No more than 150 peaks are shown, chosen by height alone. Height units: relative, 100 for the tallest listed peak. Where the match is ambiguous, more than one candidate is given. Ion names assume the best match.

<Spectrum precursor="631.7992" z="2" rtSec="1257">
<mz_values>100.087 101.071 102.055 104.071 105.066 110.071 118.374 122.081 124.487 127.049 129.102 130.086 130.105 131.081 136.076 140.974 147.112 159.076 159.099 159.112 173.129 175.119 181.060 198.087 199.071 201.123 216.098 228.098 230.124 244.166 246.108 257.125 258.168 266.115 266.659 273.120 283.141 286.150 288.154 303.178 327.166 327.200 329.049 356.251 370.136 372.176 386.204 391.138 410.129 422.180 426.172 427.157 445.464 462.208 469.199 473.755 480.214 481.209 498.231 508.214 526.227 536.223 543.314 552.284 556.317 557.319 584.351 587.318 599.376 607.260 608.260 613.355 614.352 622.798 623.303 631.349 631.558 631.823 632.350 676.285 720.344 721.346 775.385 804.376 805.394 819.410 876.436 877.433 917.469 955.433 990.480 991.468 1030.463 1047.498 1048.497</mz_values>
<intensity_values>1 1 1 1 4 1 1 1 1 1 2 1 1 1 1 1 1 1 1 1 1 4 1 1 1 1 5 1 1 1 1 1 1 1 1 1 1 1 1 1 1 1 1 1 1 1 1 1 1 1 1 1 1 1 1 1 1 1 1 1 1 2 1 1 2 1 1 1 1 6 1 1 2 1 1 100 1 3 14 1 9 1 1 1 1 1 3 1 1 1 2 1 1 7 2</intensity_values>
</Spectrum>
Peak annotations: 101.071 [Q immonium], 175.119 [y1], 198.087 [b2-H2O], 199.071 [b2-NH3], 216.098 [b2], 273.120 [b3], 370.136 [b4-NH3], 386.204 [int. IANS], 422.180 [y3], 426.172 [b5-H2O], 427.157 [b5-NH3], 526.227 [b6-NH3], 536.223 [y4], 607.260 [y5], 608.260 [y5 isotope], 622.798 [precursor-H2O++], 623.303 [precursor-H2O++ isotope], 720.344 [y6], 721.346 [y6 isotope], 819.410 [y7], 876.436 [y8], 877.433 [y8 isotope], 990.480 [y9], 1030.463 [y10-NH3], 1047.498 [y10], 1048.497 [y10 isotope]
Match: SQGNGVIANSC[Carbamidomethyl]R
P(correct): 99%
Other possibilities: n/a
PTMs: carbamidomethylation on C11; Chemical formula: C48H83N19O19S; Mass error: +0.4 ppm; Bonds covered: 9 of 11; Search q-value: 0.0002; Protein match: 4-alpha-glucanotransferase (AXG93_1175s1080, A0A176VMC8); Position in protein: 967-978; Organism: Marchantia polymorpha; Order not fixed by the main ion series: S1-Q2, S10-C11

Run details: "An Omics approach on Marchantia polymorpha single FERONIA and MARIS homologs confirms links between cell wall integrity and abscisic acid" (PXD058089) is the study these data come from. Derived from Marchantia polymorpha. Recorded for this sample: run type: fraction series; material: thallus with rhizoids; pooled conditions: Tak-1, Tak-2, Mpfer-1, Mpmri-1; extract: strong cation exchange fractionation; fraction: SCX fraction 6. The protease here was trypsin. Which instrument and fragmentation? Q Exactive Plus and HCD.